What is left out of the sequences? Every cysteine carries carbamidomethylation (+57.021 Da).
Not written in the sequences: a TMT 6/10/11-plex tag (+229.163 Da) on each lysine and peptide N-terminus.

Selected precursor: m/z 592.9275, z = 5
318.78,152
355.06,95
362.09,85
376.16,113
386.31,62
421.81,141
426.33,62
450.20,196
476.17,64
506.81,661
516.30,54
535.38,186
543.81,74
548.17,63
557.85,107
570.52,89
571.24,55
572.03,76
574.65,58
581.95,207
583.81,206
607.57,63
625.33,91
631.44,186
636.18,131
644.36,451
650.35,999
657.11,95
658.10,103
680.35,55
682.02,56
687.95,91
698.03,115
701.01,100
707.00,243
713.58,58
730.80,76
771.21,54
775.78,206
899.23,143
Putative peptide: TVDLLAGLGAERPETANTAQSPYK (0.99)
Mods: only the fixed ones | Intensity explained: 59% | Cleavages seen: 11 of 23 | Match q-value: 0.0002 | Order not shown by the fragments: T1-L4, E11-A19, P22-Y23
Assignments:
376.16  y_1
636.18  y_3
318.78  y_3++
362.09  y_4++
426.33  y_5++
607.57  y_14+++
631.44  y_15+++
650.35  y_16+++
687.95  y_17+++
707.00  y_18+++
730.80  y_19+++
658.10  b_4
771.21  b_5
899.23  b_7
506.81  b_8++
644.36  y_16-H2O+++

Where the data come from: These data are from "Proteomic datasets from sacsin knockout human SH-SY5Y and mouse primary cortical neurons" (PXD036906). The sample originates from Mus musculus. Enzymatic digestion was performed using trypsin. Fragmentation | CID. Fragment masses are of low resolution, good to about 0.5 m/z.